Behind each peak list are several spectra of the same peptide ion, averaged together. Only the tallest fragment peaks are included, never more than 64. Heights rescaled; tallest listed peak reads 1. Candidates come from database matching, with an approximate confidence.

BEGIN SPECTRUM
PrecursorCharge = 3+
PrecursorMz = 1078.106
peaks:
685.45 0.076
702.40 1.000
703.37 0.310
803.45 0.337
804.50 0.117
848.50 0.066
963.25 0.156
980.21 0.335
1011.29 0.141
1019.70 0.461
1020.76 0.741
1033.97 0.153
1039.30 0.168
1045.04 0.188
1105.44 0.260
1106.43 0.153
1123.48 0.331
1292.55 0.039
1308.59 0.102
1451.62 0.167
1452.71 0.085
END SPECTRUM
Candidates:
- ETEDKEEYVNANDDESSEEDTTPNETNK (90%)
PTMs: none | Formula: C128H194N34O64 | Monoisotopic mass: 3231.2971 Da | Matched intensity: 67% | Cleavages seen: 7 of 27 | Source protein: Surface protein P113 (P113, Q8ILP3) | Stretches of unproven order: E1-V9, N10-A11, N12-D13, D14-E15, S16-E19, D20-T21, P23-K28
Annotation: y6 = 702.40, y9 = 1019.70, y7 = 803.45, b9 = 1123.48, y6 iso1 = 703.37, y20++ or b9-H2O = 1105.44, y13 = 1451.62, y17++ = 963.25, b18-H2O++ = 1033.97, y7 iso1 = 804.50, b11 = 1308.59, y13 iso1 = 1452.71, y6-NH3 = 685.45, y15++ = 848.50

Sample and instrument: Taxonomy: Plasmodium falciparum. These are CID spectra. MS2 resolution: low (0.5 m/z tolerance).